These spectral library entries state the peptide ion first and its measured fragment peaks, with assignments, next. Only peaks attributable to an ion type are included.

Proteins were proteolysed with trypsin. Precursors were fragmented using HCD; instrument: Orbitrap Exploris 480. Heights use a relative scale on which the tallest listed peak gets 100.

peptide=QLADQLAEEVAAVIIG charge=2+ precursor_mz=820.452
102.06 / 9 [E immonium]
171.11 / 7 [y2-H2O]
189.12 / 36 [y2]
214.16 / 8 [a2]
242.15 / 22 [b2]
302.21 / 17 [y3]
355.24 / 5 [int AAVI]
411.19 / 7 [b4-NH3]
428.22 / 5 [b4]
429.20 / 7 [int AEEV]
539.24 / 11 [b5-NH3]
556.28 / 11 [b5]
652.33 / 22 [b6-NH3]
669.36 / 14 [b6]
723.37 / 14 [b7-NH3]
740.40 / 20 [b7]
851.43 / 7 [b8-H2O]
852.41 / 10 [b8-NH3]
869.43 / 23 [b8]
980.47 / 17 [b9-H2O]
981.46 / 14 [b9-NH3]
998.48 / 100 [b9]
1079.53 / 7 [b10-H2O]
1080.52 / 11 [b10-NH3]
1097.55 / 42 [b10]
1150.56 / 8 [b11-H2O]
1151.57 / 11 [b11-NH3]
1168.58 / 40 [b11]
1221.61 / 18 [b12-H2O]
1239.62 / 92 [b12]
1320.69 / 8 [b13-H2O]
1338.67 / 19 [b13]
How sure: high

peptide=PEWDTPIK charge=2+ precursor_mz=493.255
129.10 / 13 [y1-H2O]
130.09 / 10 [y1-NH3]
147.11 / 26 [y1]
159.09 / 5 [W immonium]
199.11 / 60 [a2]
227.10 / 51 [b2]
260.20 / 5 [y2]
357.25 / 33 [y3]
413.18 / 7 [b3]
440.29 / 4 [y4-H2O]
458.30 / 34 [y4]
484.25 / 4 [parent-H2O++]
484.74 / 3 [parent-NH3++]
500.22 / 3 [a4]
528.21 / 17 [b4]
573.33 / 16 [y5]
611.25 / 12 [b5-H2O]
629.26 / 22 [b5]
708.30 / 3 [b6-H2O]
726.31 / 7 [b6]
741.40 / 7 [y6-H2O]
759.40 / 100 [y6]
839.39 / 5 [b7]
870.43 / 7 [y7-H2O]
888.45 / 74 [y7]
How sure: high

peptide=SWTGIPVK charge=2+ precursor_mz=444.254
129.10 / 22 [y1-H2O]
130.09 / 4 [y1-NH3]
143.12 / 4 [int GI-CO]
147.11 / 16 [y1]
159.09 / 7 [W immonium]
169.13 / 7 [int PV-CO]
171.11 / 9 [int GI]
197.13 / 10 [int PV]
229.15 / 55 [y2-NH3]
246.12 / 69 [a2]
246.18 / 3 [y2]
274.12 / 34 [b2]
298.69 / 5 [y6-H2O++]
325.22 / 3 [y3-H2O]
343.23 / 89 [y3]
392.23 / 4 [y7-NH3++]
414.17 / 3 [b4-H2O]
435.25 / 3 [parent-H2O++]
456.32 / 3 [y4]
513.34 / 21 [y5]
614.39 / 100 [y6]
How sure: high